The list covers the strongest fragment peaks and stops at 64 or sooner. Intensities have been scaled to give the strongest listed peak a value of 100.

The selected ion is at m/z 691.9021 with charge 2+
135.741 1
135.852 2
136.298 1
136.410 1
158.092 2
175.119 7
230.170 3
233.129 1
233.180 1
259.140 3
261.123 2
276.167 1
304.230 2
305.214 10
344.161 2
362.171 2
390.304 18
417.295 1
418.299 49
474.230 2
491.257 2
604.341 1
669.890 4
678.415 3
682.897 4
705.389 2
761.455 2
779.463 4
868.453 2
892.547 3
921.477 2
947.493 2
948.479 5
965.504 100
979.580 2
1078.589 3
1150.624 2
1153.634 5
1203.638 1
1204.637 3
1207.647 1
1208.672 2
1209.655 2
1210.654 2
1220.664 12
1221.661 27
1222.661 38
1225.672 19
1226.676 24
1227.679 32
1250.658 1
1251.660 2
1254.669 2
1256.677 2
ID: (tmtpro)-IPYTLSQTR - firm, 99%
PTMs: a TMTpro tag on the N-terminus; Chemical formula: C56[13C]7H104N14[15N]2O18; Mass error: +0.5 ppm; Backbone bonds with an ion: 8 of 8; Protein match: P2Y purinoceptor 12 (P2ry12, Q9CPV9); Order taken from the database: none
Interpreted peaks: {"y1": 175.119, "y2": 276.167, "y4": 491.257, "y5": 604.341, "y6": 705.389, "y7": 868.453, "y8": 965.504, "b1": 418.299, "b3": 678.415, "b4": 779.463, "b5": 892.547, "b6": 979.580, "y1-17": 158.092, "y2-17": 259.140, "y4-17": 474.230, "y8-18": 947.493, "y8-17": 948.479, "b4-18": 761.455, "a1": 390.304, "precursor-18(2+)": 682.897, "internal PY-28": 233.129, "internal PY": 261.123, "internal PYT-18": 344.161, "internal PYT": 362.171, "tag ion": 305.214}

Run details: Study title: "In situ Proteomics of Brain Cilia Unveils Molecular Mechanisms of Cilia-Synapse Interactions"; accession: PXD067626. Taxonomy: Mus musculus. The sample: extract: streptavidin-enriched biotinylated proteins; fraction: fraction 9. Cleaved with trypsin. Tandem mass spectra were obtained by HCD.